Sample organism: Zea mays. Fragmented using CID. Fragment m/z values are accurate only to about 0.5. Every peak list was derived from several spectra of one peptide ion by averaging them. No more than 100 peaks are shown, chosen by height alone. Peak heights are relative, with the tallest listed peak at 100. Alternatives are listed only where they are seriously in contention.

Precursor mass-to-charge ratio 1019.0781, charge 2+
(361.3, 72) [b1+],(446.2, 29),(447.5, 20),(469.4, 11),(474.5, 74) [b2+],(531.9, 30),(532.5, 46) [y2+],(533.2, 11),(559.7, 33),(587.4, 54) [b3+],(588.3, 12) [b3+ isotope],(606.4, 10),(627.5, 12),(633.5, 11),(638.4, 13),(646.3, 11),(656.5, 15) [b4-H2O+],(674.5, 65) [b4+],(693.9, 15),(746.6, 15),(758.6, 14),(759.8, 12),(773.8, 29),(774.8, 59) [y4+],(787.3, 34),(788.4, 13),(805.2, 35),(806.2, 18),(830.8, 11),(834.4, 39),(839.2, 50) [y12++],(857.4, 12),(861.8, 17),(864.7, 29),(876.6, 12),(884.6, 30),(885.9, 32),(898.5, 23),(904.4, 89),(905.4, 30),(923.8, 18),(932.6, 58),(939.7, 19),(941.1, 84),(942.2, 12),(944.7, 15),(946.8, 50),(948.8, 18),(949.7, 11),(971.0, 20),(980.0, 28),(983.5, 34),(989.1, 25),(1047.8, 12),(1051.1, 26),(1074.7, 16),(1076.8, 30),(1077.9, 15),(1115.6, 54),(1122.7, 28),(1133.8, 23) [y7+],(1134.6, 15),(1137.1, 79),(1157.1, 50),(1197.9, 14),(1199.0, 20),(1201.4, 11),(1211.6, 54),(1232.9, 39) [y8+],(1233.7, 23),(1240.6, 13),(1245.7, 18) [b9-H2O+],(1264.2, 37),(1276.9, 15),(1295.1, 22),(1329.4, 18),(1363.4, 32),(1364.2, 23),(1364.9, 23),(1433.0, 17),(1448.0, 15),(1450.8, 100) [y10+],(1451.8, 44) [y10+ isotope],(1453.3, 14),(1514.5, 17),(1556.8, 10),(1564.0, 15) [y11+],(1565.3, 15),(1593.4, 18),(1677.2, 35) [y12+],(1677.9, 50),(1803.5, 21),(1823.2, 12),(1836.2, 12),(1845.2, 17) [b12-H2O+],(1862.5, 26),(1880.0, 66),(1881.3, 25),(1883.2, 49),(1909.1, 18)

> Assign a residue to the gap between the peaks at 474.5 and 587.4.
gap=112.9; residue=leucine or isoleucine (L/I); residue mass=113.1

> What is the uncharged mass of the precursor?
From (m/z − 1.00728) × 2 we get 2036.142 Da.

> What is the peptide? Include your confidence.
[+229.1629]-MLISMVETELEK[+229.1629]R [0.99]

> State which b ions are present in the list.
b1, b2, b3 and b4.

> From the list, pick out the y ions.
y2, y4, y7, y8, y10, y11 and y12.